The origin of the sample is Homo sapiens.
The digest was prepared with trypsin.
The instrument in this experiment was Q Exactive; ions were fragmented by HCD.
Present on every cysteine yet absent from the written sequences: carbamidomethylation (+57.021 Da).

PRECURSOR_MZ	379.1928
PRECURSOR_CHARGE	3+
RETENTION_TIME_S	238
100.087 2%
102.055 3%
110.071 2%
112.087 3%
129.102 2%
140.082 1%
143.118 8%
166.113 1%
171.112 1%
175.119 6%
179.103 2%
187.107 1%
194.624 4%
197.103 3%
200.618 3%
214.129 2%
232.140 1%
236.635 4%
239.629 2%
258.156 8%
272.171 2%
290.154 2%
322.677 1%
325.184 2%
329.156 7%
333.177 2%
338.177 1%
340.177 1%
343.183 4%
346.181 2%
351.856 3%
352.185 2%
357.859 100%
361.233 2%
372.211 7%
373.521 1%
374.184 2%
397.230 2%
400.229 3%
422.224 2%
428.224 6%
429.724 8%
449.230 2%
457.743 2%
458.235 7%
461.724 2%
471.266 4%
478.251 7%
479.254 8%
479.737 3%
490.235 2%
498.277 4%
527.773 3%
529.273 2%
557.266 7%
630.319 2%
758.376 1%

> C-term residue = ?
Residue: arginine (R).

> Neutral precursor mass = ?
1134.557 Da, from (m/z − 1.00728) × 3.

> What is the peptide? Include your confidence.
GRDVETM[Oxidation]RR, 0.99

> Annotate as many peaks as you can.
immonium E = 102.055, immonium R-NH3 = 112.087, y2²⁺ = 166.113, y1 = 175.119, b2-NH3 = 197.103, b2 = 214.129, y3²⁺ = 239.629, y4-CH4SO²⁺ = 258.156, y4²⁺ = 290.154, b3 = 329.156, p-CH4SO³⁺ = 357.859, a4 = 400.229, b4 = 428.224, y7-CH4SO²⁺ = 429.724, y7²⁺ = 461.724, y3 = 478.251, a5 = 529.273, b5 = 557.266

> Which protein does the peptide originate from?
Importin subunit alpha-4 (KPNA3, O00505), residues 19 to 27.

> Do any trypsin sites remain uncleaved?
Cleavage was missed after R2 and R8, for a total of 2.

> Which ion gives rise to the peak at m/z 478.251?
That's y3 at m/z 478.251, in other words the last 3 residues (MRR), charge 1+.

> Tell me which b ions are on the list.
b2, b3, b4 and b5.